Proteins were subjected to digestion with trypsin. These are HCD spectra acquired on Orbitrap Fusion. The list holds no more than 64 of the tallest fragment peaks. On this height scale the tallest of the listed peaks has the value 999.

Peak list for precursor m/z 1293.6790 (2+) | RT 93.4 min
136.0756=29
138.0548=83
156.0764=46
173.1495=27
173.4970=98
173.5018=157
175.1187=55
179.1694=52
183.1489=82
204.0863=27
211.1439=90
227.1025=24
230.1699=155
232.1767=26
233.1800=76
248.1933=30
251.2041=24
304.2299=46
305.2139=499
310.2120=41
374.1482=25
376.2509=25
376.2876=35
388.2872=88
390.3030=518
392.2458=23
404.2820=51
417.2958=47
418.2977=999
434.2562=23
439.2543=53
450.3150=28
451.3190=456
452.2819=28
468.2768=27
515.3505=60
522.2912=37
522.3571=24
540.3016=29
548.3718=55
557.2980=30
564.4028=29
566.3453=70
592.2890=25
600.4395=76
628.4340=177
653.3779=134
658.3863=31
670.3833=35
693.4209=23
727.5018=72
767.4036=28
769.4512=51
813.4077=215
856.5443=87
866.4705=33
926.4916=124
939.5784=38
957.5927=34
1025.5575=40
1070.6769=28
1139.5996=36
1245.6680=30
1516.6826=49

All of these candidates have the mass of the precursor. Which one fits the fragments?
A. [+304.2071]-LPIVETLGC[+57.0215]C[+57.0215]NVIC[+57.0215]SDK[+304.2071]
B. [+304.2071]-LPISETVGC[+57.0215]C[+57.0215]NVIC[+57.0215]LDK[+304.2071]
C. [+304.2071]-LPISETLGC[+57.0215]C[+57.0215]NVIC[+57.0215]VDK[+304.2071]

The answer is A. b and y ions matched to peaks: 15 for A, 5 for B and 5 for C.

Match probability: 99%
Fragment matches:
418.2977  b1+
390.3030  a1+
305.2139  tag ion
451.3190  y1+
813.4077  y4+
628.4340  b3+
653.3779  y3+
926.4916  y5+
211.1439  PI internal
856.5443  b5+
183.1489  PI-CO internal
600.4395  a3+
727.5018  b4+
566.3453  y2+
515.3505  b2+
439.2543  PIVE internal
1516.6826  y10+
310.2120  PIV internal
1025.5575  y6+
939.5784  b6-H2O+
1139.5996  y7+
957.5927  b6+
540.3016  PIVET internal
1070.6769  b7+
374.1482  C[+57.0215]NV internal